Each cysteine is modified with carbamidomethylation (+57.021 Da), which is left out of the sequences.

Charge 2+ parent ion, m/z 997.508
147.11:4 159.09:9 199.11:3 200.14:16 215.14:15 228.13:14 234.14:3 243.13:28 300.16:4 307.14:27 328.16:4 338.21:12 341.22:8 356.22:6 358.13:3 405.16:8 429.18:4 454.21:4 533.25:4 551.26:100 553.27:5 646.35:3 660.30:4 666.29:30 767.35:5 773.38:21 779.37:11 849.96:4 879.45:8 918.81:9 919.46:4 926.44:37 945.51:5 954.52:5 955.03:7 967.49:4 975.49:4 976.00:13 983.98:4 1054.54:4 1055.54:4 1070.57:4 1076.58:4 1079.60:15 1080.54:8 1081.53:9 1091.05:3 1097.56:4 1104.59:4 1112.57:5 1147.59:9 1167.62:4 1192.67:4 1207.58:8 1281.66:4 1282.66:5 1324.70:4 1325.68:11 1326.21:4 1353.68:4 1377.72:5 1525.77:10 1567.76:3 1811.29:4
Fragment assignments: [(147.11, "y1 +K"), (307.14, "y2 +C"), (454.21, "y3 +F"), (551.26, "y4 +P"), (666.29, "y5 +D"), (779.37, "y6 +I"), (926.44, "y7 +F"), (1567.76, "y12"), (243.13, "b2 +EL"), (356.22, "b3 +L"), (338.21, "b3-H2O"), (767.35, "b7-NH3"), (879.45, "b8-H2O"), (215.14, "a2"), (200.14, "int NL-CO"), (228.13, "int NL"), (300.16, "int LAD"), (358.13, "int DQN"), (405.16, "int PFC")]
Hits:
1) ELLADQNLK[+43.0058]FIDPFCK, probability 0.80
2) [+43.0058]-ELLADQNLKFIDPFCK, probability 0.15
Organism: Homo sapiens; Observed mass: 1993.001 Da

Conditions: Organism of origin: Homo sapiens. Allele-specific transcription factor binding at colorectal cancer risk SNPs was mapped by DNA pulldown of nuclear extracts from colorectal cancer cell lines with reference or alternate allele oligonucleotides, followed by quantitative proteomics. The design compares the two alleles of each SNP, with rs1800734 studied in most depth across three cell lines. Conditions of this sample: strain: LoVo. Enzyme: trypsin. Peptides were fragmented with HCD.